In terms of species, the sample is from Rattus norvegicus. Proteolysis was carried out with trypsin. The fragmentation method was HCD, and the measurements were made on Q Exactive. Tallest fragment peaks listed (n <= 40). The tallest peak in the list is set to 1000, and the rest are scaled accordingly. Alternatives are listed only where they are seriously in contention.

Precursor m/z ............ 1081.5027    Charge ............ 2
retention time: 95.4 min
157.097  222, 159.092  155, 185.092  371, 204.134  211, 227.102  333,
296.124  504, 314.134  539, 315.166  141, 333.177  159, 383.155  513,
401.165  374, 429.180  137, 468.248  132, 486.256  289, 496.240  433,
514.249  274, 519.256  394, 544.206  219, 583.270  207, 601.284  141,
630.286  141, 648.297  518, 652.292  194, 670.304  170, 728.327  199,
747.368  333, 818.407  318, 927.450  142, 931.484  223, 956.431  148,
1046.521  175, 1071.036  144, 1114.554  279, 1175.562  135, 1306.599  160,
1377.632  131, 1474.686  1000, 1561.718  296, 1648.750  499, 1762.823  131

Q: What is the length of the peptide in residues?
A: A total of 20 residues.

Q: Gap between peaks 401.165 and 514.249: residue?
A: gap=113.084; residue=leucine or isoleucine (L/I); residue mass=113.084

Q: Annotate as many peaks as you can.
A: 204.13 (y2), 333.18 (y3), 519.26 (y4), 648.30 (y5), 747.37 (y6), 818.41 (y7), 931.48 (y8), 1046.52 (y9), 1175.56 (y10), 1306.60 (y11), 1377.63 (y12), 1474.69 (y13), 1561.72 (y14), 1648.75 (y15), 185.09 (b2), 314.13 (b3), 401.17 (b4), 514.25 (b5), 601.28 (b6), 315.17 (y3-H2O), 630.29 (y5-H2O), 296.12 (b3-H2O), 383.16 (b4-H2O), 496.24 (b5-H2O), 583.27 (b6-H2O), 670.30 (b7-H2O), 157.10 (a2), 486.26 (a5), 227.10 (internal-PE), 429.18 (internal-PAME), 544.21 (internal-PAMED), 159.09 (Imm-W)

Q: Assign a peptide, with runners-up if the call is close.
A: SPESLSSPAMEDLAVEWEGK
Chance of being right: 99%

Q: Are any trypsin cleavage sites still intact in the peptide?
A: The peptide contains none.

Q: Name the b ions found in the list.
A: b2, b3, b4, b5 and b6.

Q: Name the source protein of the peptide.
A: Microtubule-associated protein 1A (Map1a, P34926), residues 1301 to 1320 (shared; other genes: 2).

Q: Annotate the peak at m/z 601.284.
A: The ion observed at m/z 601.284 is b6. It represents the first 6 residues (SPESLS), charge 1+.